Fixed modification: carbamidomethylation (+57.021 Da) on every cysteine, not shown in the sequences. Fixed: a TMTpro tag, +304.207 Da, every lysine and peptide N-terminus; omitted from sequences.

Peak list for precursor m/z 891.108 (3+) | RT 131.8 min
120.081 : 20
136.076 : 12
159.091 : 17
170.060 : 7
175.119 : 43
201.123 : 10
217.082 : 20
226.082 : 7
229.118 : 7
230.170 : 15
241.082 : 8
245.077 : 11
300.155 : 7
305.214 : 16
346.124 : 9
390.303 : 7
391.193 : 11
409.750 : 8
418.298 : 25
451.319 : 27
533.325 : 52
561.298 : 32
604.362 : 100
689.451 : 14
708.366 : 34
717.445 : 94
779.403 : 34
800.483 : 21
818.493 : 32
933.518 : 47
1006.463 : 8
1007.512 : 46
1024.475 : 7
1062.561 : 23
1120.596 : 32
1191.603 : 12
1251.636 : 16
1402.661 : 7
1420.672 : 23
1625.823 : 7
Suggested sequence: LDAITDEENDMLDLAFGLTDR, very strong, 99%
Monoisotopic mass: 2670.3019 Da
Share of listed intensity explained: 87%
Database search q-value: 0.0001
From protein: Adrenodoxin, mitochondrial (Fdx1, P46656)
Taxon: Mus musculus
Observed mass: 2670.302 Da
Residues the ladder does not order: N9-D10, D13-L14, G17-L18, T19-D20
Ions assigned:
120.081 : 20 immonium F
136.076 : 12 unassigned
159.091 : 17 unassigned
170.060 : 7 unassigned
175.119 : 43 y1
201.123 : 10 int(LD-CO)
217.082 : 20 int(TD)
226.082 : 7 unassigned
229.118 : 7 int(LD)
230.170 : 15 unassigned
241.082 : 8 unassigned
245.077 : 11 int(DE)
300.155 : 7 int(DAI)
305.214 : 16 whole tag
346.124 : 9 int(TDE)
390.303 : 7 a1
391.193 : 11 y3
409.750 : 8 unassigned
418.298 : 25 b1
451.319 : 27 unassigned
533.325 : 52 b2
561.298 : 32 y5
604.362 : 100 b3
689.451 : 14 a4
708.366 : 34 y6
717.445 : 94 b4
779.403 : 34 y7
800.483 : 21 b5-H2O
818.493 : 32 b5
933.518 : 47 b6
1006.463 : 8 unassigned
1007.512 : 46 y9
1024.475 : 7 unassigned
1062.561 : 23 b7
1120.596 : 32 y10
1191.603 : 12 b8
1251.636 : 16 y11
1402.661 : 7 b10-H2O
1420.672 : 23 b10
1625.823 : 7 unassigned

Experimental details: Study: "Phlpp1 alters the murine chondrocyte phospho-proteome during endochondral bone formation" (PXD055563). Organism(s): Mus musculus. Experimental condition: material: chondrocytes; extract: total protein (unenriched); fraction: 08. For digestion, trypsin was used. The mass spectrometer used for acquisition was Orbitrap Fusion Lumos.